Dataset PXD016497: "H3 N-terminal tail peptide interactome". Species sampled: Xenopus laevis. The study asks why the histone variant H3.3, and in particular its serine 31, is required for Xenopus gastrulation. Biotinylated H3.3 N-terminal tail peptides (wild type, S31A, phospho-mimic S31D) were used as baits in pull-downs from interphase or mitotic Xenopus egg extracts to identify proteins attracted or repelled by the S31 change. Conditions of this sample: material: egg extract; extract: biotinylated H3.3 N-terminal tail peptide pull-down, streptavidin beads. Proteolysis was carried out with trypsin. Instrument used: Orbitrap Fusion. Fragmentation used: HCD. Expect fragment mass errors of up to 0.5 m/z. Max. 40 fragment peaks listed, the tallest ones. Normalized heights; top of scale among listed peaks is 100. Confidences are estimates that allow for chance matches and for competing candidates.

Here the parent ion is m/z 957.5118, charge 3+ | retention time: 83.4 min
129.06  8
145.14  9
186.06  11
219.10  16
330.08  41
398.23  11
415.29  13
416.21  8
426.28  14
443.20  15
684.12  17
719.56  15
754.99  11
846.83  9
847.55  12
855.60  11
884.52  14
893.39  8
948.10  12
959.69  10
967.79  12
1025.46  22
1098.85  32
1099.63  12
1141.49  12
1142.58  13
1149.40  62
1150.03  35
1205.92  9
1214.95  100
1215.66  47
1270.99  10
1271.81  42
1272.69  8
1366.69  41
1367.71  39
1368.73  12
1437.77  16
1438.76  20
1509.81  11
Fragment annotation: 416.21 -> y4, 1141.49 -> y11, 1366.69 -> y13 +PK, 1437.77 -> y14 +A, 719.56 -> y14²⁺, 754.99 -> y15²⁺ +A, 846.83 -> y17²⁺ +AL, 967.79 -> y19²⁺ +QL, 1025.46 -> y20²⁺ +D, 1098.85 -> y21²⁺ +F, 1149.40 -> y22²⁺ +T, 1214.95 -> y23²⁺ +M, 145.14 -> b2 +SG, 330.08 -> b4 +GQ, 443.20 -> b5 +I, 1271.81 -> b25²⁺, 398.23 -> y4-H2O, 684.12 -> y13²⁺ or y20³⁺, 1367.71 -> y13 isotope
Match: SGGQIMTFDQLALAAPKGQNTVLLSGPR
Probability correct: 99%
Modified residues: none | Theoretical neutral mass: 2869.5120 Da | Precursor mass error: +0.5 ppm | Observed mass: 2869.514 Da | Order not shown by the fragments: S1-G2, G3-Q4, Q10-L11, A12-L13, P16-K17, G18-L24, G26-R28